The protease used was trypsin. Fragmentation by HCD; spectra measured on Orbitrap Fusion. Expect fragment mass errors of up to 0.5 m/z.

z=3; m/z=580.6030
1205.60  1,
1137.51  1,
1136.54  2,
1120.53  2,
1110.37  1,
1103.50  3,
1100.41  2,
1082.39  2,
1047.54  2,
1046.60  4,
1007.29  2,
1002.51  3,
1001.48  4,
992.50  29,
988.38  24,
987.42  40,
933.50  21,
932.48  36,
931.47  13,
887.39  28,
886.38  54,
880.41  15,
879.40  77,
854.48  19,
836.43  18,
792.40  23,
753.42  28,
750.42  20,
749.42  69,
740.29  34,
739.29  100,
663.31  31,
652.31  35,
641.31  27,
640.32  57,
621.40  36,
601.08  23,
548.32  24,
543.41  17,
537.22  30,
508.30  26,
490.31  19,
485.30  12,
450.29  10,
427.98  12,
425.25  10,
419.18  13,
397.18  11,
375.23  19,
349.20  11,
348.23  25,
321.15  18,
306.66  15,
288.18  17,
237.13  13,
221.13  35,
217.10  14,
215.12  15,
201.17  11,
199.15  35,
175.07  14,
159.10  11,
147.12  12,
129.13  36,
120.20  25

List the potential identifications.
SKGYGFITFSDSECAK
Conf.: 0.99

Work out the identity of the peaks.
120.20: Imm-F | 129.13: y1-H2O | 147.12: y1 | 199.15: b2-NH3 | 201.17: y2-NH3 | 321.15: y3 | 427.98: b8 2+ | 450.29: y4 | 485.30: y9-H2O 2+ | 537.22: y5 | 640.32: b6 | 641.31: b6 13C | 652.31: y6 | 739.29: y7 | 740.29: y7 13C | 753.42: b7 | 836.43: b8-H2O | 854.48: b8 | 886.38: y8 | 887.39: y8 13C | 987.42: y9 | 988.38: y9 13C | 1001.48: b9 | 1002.51: b9 13C | 1100.41: y10

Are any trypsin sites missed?
Missed after K2; count 1.